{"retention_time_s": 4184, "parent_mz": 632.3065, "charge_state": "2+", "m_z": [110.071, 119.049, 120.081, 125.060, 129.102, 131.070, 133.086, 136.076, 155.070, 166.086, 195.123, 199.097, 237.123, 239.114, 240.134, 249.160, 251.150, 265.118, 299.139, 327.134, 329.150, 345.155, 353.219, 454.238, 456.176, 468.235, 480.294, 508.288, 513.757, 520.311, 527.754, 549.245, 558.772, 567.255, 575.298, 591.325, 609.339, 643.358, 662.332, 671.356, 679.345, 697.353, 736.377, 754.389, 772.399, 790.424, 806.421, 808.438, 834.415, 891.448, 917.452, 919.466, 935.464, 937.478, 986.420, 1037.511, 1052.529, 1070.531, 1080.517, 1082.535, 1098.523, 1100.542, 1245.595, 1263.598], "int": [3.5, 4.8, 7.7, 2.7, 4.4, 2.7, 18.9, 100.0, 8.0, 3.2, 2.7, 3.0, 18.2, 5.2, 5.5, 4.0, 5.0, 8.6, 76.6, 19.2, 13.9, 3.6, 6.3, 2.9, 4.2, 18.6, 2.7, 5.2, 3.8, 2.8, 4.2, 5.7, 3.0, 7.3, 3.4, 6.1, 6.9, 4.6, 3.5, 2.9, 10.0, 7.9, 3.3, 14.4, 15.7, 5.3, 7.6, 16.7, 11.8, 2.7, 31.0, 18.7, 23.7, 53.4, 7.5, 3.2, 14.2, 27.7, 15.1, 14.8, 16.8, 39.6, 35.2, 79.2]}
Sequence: YYEKLHTYF
Conf.: very high, 99%
Modifications: none | Molecular formula: C63H82N12O16 | Explained intensity: 77% | Protein: Integrin beta-4 (ITGB4, P16144) | Residues: 332-340 | Protein's organism: Homo sapiens | Measured neutral mass: 1262.598 Da | Order not shown by the fragments: K4-L5
Peak identities: y1 = 166.09; y2 = 329.15; y4 = 567.26; y6 = 808.44; y7 = 937.48; y8 = 1100.54; b2 = 327.13; b3 = 456.18; b5 = 697.35; b6 = 834.42; b7 = 935.46; b7^2 = 468.24; b8 = 1098.52; y4-H2O = 549.25; y5-H2O = 662.33; y6-H2O = 790.42; y7-H2O = 919.47; y8-H2O = 1082.54; b5-H2O = 679.35; b7-H2O = 917.45; b8-H2O = 1080.52; a2 = 299.14; a6 = 806.42; a8 = 1070.53; prec = 1263.60; internal TY-CO = 237.12; internal HT = 239.11; internal LH = 251.15; internal TY = 265.12; internal KLHT = 480.29; internal EKLH = 508.29; immonium H = 110.07; immonium F = 120.08; immonium Y = 136.08

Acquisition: The sample originates from Homo sapiens. Experimental condition: material: primary tumor tissue (large intestine); clinical group: colorectal adenocarcinoma; extract: HLA class I peptides (W6/32 immunoprecipitation). Proteolytic digestion was not part of the sample preparation. Data acquired on Orbitrap Ascend.